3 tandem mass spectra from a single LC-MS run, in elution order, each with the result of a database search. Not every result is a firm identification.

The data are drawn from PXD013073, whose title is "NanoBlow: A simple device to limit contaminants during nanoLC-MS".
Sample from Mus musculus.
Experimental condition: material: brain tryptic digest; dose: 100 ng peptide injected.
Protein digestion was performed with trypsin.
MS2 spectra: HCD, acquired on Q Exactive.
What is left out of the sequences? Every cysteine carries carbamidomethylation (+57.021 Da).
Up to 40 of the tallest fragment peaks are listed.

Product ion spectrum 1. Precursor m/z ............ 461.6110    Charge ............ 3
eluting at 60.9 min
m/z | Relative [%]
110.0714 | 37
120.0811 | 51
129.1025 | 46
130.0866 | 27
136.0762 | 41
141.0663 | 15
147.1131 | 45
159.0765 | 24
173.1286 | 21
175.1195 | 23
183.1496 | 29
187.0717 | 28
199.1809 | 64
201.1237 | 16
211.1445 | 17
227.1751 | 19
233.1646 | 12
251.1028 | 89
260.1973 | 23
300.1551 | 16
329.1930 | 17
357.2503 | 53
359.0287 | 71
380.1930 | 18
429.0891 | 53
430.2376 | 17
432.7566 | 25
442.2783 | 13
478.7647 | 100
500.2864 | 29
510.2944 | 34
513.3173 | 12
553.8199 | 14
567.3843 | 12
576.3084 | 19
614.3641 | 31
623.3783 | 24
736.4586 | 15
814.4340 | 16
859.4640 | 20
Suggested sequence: LLSLPPDKPFGAK - fairly confident
Mods: none | Elemental formula: C66H107N15O17 | Intensity explained: 35% | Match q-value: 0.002
Matched peaks: 147.11 is y(1) | 859.46 is y(8) | 430.24 is y(8)^2 | 478.76 is y(9)^2 | 227.18 is b(2) | 432.76 is b(8)^2 | 129.10 is y(1)-H2O | 130.09 is y(1)-NH3 | 201.12 is y(2)-NH3 | 199.18 is a(2) | 120.08 is F immonium

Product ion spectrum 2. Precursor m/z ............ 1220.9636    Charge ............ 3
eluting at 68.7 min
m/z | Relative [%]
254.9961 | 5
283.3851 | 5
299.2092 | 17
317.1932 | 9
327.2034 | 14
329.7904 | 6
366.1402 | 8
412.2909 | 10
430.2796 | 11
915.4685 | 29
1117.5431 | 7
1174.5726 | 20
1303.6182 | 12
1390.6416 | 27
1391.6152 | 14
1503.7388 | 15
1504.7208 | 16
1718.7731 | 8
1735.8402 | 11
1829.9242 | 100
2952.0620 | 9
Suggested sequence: NIVVGFARM[+15.9949]NGRTVGIVGNQPNVASGCLDINSSVK via the M+1 peak - doubtful; else LVSKSFPHPDFNM[+15.9949]SLLQSVPTGADLSN[+0.9840]DLMLLR via the M+1 peak - doubtful
Matched peaks for the first candidate: 327.20 is b(3) | 299.21 is a(3)

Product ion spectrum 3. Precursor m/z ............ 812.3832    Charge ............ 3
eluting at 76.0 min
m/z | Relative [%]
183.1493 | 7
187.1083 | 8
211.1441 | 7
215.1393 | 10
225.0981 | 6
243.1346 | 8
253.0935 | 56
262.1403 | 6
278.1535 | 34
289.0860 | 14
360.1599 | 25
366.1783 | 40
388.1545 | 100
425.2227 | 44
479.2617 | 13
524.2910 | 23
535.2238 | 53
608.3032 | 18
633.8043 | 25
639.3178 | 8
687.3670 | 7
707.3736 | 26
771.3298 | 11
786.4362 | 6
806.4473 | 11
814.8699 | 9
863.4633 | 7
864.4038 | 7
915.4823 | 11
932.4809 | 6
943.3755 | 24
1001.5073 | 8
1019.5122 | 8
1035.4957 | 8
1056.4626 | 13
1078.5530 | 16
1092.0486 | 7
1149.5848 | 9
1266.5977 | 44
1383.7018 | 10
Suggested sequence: DHIIEVVGSSMPLIGDHQDEDK via the M+1 peak - fairly confident
Mods: none | Elemental formula: C103H164N28O38S | Intensity explained: 48%
Matched peaks: 262.14 is y(2) | 771.33 is y(6) | 943.38 is y(8) | 1056.46 is y(9) | 1266.60 is y(11) | 633.80 is y(11)^2 | 814.87 is y(15)^2 | 864.40 is y(16)^2 | 253.09 is b(2) | 366.18 is b(3) | 479.26 is b(4) | 608.30 is b(5) | 707.37 is b(6) | 806.45 is b(7) | 863.46 is b(8) | 932.48 is b(9)-H2O | 1019.51 is b(10)-H2O | 225.10 is a(2) | 183.15 is internal PL-CO | 211.14 is internal PL | 215.14 is internal IE-CO | 243.13 is internal IE